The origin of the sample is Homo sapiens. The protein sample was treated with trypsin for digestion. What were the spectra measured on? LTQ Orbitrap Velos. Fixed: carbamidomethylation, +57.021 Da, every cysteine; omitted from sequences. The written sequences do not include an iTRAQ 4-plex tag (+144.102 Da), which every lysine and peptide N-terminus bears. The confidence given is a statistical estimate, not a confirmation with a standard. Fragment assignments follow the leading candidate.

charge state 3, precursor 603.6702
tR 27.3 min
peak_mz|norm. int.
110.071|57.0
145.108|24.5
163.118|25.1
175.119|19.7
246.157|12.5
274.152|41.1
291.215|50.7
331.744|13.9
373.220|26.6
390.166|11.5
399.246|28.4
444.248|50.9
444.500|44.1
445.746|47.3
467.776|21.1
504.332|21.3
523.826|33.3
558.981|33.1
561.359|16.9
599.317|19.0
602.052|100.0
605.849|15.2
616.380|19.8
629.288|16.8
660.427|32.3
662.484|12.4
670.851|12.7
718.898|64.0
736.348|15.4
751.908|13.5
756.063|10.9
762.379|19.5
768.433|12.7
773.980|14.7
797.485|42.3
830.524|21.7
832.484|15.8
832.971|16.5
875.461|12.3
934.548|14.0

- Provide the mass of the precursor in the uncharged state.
  1807.989 Da, obtained as 3 × (m/z − 1.00728).

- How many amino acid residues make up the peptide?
  Its length is 12 residues.

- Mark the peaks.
  175.119 y1 +R | 561.359 y3 +NK | 660.427 y4 +V | 797.485 y5 +H | 399.246 y5++ | 934.548 y6 +H | 467.776 y6++ | 605.849 y8++ +YL | 718.898 y10++ +PE | 768.433 y11++ +V | 274.152 b1 +E | 373.220 b2 +V | 599.317 b4 +PE | 762.379 b5 +Y | 875.461 b6 +L | 246.157 a1 | 390.166 internal PEY | 110.071 immonium H | 145.108 cleaved tag

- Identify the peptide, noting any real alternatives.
  EVPEYLHHVNKR
Est. probability: 99%

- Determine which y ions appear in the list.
  y1, y3, y4, y5, y6, y8, y10 and y11.

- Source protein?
  Cullin-4B (CUL4B, Q13620), residues 409 to 420.

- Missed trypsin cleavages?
  1; cleavage was missed after K11.

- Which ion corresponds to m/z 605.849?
  At m/z 605.849: y8++, corresponding to the last 8 residues (YLHHVNKR), charge 2+.